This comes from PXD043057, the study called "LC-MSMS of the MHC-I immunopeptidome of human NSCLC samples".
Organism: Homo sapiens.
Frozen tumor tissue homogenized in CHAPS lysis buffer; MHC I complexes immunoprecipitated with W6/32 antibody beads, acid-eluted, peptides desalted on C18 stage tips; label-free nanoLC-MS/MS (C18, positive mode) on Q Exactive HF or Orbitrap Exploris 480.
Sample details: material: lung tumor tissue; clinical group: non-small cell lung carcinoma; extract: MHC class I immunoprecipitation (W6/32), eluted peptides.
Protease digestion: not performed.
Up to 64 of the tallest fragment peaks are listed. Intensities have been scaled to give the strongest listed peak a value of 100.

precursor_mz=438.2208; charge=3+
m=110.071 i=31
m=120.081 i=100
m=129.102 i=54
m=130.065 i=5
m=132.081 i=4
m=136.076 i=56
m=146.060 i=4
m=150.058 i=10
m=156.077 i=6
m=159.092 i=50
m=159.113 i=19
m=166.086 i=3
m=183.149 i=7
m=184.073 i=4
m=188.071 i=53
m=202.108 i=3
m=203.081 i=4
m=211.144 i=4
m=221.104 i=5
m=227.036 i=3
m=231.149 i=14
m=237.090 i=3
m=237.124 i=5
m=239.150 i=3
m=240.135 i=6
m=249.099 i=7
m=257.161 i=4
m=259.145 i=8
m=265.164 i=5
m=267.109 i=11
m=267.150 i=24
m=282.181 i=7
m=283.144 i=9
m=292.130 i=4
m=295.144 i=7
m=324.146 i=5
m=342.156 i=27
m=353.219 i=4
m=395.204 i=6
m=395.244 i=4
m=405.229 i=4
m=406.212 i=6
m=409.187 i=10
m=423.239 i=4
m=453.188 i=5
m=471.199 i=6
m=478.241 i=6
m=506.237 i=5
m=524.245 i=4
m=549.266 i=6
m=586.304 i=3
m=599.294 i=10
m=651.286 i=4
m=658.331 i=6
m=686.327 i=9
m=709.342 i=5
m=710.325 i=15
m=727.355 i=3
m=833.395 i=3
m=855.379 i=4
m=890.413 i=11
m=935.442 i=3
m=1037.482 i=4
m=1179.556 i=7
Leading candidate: KFFYQKEHW
How sure: 0.99
Could also be: none in contention
PTMs: none
Elemental formula: C66H85N15O14
Share of listed intensity explained: 58%
Backbone bonds with an ion: 6 of 8
From protein: Signal-induced proliferation-associated 1-like protein 1 (SIPA1L1, O43166)
Residues whose order the peaks leave open: K1-F2, H8-W9
Assignments:
- 342.156: y2+
- 471.199: y3+
- 599.294: y4+
- 727.355: y5+
- 890.413: y6+
- 1037.482: y7+
- 423.239: b3+
- 586.304: b4+
- 324.146: y2-H2O+
- 453.188: y3-H2O+
- 709.342: y5-H2O+
- 710.325: y5-NH3+
- 259.145: b2-NH3+
- 405.229: b3-H2O+
- 406.212: b3-NH3+
- 395.244: a3+
- 249.099: internal EH-H2O
- 257.161: internal QK
- 267.109: internal EH
- 267.150: internal FF-CO
- 292.130: internal YQ
- 295.144: internal FF
- 395.204: internal KEH
- 549.266: internal YQKE
- 110.071: Imm-H
- 120.081: Imm-F
- 136.076: Imm-Y
- 159.092: Imm-W